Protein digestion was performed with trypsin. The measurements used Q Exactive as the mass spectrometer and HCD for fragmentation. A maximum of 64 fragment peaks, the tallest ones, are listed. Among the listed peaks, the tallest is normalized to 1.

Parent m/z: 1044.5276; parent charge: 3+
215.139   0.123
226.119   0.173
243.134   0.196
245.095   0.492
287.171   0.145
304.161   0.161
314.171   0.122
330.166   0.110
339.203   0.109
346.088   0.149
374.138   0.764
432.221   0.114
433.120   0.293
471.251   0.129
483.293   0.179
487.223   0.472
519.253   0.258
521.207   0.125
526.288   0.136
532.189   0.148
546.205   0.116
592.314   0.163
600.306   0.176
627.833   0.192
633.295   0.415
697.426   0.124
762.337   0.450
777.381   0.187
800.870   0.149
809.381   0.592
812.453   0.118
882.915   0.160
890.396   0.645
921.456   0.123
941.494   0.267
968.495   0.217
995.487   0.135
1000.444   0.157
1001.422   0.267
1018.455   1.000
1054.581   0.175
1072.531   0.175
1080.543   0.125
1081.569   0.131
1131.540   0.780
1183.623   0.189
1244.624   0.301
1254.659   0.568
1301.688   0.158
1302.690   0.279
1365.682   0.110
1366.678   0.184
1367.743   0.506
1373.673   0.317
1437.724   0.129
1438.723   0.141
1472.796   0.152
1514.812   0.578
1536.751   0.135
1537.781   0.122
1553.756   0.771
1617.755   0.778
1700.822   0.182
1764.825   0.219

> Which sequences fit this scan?
TGKPVTLDELQ[Deamidated]AIFPM[Oxidation]ELIQQENSQER (0.95)

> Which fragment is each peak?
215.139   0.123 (internal TL)
226.119   0.173 (?)
243.134   0.196 (internal EL)
245.095   0.492 (internal PM[Oxidation])
287.171   0.145 (b3)
304.161   0.161 (y2)
314.171   0.122 (internal LQ[Deamidated]A)
330.166   0.110 (internal TLD)
339.203   0.109 (?)
346.088   0.149 (?)
374.138   0.764 (internal PM[Oxidation]E)
432.221   0.114 (y3)
433.120   0.293 (?)
471.251   0.129 (b9 2+)
483.293   0.179 (b5)
487.223   0.472 (internal PM[Oxidation]EL)
519.253   0.258 (y4)
521.207   0.125 (internal FPM[Oxidation]E)
526.288   0.136 (internal PVTLD)
532.189   0.148 (?)
546.205   0.116 (?)
592.314   0.163 (b11 2+)
600.306   0.176 (internal PM[Oxidation]ELI)
627.833   0.192 (b12 2+)
633.295   0.415 (y5)
697.426   0.124 (b7)
762.337   0.450 (y6)
777.381   0.187 (y13-CH4SO 2+)
800.870   0.149 (y13-NH3 2+)
809.381   0.592 (y13 2+)
812.453   0.118 (b8)
882.915   0.160 (y14 2+)
890.396   0.645 (y7)
921.456   0.123 (?)
941.494   0.267 (b9)
968.495   0.217 (?)
995.487   0.135 (?)
1000.444   0.157 (y8-H2O)
1001.422   0.267 (y8-NH3)
1018.455   1.000 (y8)
1054.581   0.175 (b10)
1072.531   0.175 (?)
1080.543   0.125 (?)
1081.569   0.131 (?)
1131.540   0.780 (y9)
1183.623   0.189 (b11)
1244.624   0.301 (y10)
1254.659   0.568 (b12)
1301.688   0.158 (?)
1302.690   0.279 (?)
1365.682   0.110 (?)
1366.678   0.184 (?)
1367.743   0.506 (b13)
1373.673   0.317 (y11)
1437.724   0.129 (?)
1438.723   0.141 (?)
1472.796   0.152 (?)
1514.812   0.578 (b14)
1536.751   0.135 (?)
1537.781   0.122 (?)
1553.756   0.771 (y13-CH4SO)
1617.755   0.778 (y13)
1700.822   0.182 (y14-CH4SO)
1764.825   0.219 (y14)

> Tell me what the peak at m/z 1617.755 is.
The peak at m/z 1617.755 is assigned to y13, which represents the last 13 residues (PMELIQQENSQER), charge 1+.

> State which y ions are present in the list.
y2, y3, y4, y5, y6, y7, y8, y9, y10, y11, y13 and y14.

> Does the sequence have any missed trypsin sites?
None.